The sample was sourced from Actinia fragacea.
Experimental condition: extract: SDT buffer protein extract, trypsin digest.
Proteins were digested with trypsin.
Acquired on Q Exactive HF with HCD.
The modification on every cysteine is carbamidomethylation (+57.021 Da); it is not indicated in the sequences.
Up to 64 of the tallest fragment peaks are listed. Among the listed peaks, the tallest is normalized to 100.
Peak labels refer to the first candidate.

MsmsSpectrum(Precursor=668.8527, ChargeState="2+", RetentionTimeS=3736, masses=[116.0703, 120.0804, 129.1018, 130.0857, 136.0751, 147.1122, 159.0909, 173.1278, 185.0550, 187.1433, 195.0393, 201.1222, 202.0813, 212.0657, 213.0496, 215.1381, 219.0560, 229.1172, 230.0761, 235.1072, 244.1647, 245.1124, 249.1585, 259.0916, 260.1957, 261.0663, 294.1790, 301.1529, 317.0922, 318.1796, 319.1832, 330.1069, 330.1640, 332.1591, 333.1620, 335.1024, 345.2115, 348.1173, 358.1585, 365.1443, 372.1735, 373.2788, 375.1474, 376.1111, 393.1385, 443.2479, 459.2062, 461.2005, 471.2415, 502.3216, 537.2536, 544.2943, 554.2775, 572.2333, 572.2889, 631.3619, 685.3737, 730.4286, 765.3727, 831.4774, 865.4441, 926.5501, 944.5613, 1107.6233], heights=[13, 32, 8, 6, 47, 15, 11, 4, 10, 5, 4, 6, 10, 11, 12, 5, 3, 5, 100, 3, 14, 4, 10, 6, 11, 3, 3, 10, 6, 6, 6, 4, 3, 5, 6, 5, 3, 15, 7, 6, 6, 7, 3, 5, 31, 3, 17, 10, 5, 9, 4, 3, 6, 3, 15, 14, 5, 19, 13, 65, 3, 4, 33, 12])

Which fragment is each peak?
129.1018 y1-H2O+ | 130.0857 y1-NH3+ | 136.0751 immonium Y | 147.1122 y1+ | 173.1278 internal TV-CO | 187.1433 internal LT-CO | 201.1222 internal TV | 202.0813 a2+ | 212.0657 b2-H2O+ | 213.0496 b2-NH3+ | 215.1381 internal LT | 229.1172 internal VE | 230.0761 b2+ | 259.0916 internal EE | 260.1957 y2+ | 330.1640 internal TVE | 358.1585 internal VEE | 365.1443 a3+ | 372.1735 internal EEI | 373.2788 y3+ | 376.1111 b3-NH3+ | 393.1385 b3+ | 443.2479 internal LTVE | 459.2062 internal TVEE | 471.2415 internal VEEI | 502.3216 y4+ | 631.3619 y5+ | 730.4286 y6+ | 831.4774 y7+ | 926.5501 y8-H2O+ | 944.5613 y8+ | 1107.6233 y9+

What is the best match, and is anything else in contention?
  DNYLTVEEIIK (confidence 0.99)

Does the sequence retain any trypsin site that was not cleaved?
Missed cleavages: none.

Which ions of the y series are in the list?
y1, y2, y3, y4, y5, y6, y7, y8 and y9.

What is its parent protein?
Reticulocalbin-3 (LOC116295890, A0A6P8HTJ0, Actinia tenebrosa), residues 285 to 295.

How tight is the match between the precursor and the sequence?
We calculate m/z 668.8534, so the error is -1.0 ppm.